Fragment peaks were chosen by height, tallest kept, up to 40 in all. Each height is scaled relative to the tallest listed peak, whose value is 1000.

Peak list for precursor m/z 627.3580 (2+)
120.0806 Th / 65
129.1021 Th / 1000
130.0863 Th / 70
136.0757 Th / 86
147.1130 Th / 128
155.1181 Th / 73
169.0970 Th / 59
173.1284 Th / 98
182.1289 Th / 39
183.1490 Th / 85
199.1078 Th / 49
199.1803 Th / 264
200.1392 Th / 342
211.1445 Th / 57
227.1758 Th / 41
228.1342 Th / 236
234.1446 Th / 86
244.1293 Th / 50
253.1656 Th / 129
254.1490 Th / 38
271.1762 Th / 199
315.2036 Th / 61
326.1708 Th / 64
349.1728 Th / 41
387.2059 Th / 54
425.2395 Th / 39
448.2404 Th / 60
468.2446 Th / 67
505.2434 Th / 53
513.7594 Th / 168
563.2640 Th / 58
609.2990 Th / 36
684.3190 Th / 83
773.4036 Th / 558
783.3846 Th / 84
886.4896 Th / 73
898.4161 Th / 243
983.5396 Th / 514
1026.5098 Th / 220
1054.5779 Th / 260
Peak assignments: 129.1021: y1-18, 130.0863: y1-17, 147.1130: y1, 169.0970: int(AP), 182.1289: b2-18, 183.1490: int(PL-28), 200.1392: b2, 211.1445: int(PL), 244.1293: y2-18, 253.1656: b3-18, 254.1490: b3-17, 271.1762: b3, 326.1708: int(PLD), 349.1728: y3, 387.2059: y7(2+), 425.2395: int(PLDV), 448.2404: y4, 563.2640: y5, 773.4036: y7, 886.4896: y8, 983.5396: y9, 1054.5779: y10
Putative IDs:
* AKAPLPLDVSDK [0.99]
Modified residues: none; Share of listed intensity explained: 66%; Bonds covered: 8 of 11; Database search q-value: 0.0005; Precursor neutral mass: 1252.701 Da; Residues the ladder does not order: A1-K2, P6-L7, S10-D11

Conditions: Conditions of this sample: organism: Metallosphaera javensis and Candidatus Micrarchaeota ARM-1; material: whole cells; treatment: co-culture with symbiont ARM-1. Peptides were generated by digestion with trypsin. Data were collected with HCD fragmentation on Orbitrap Exploris 480.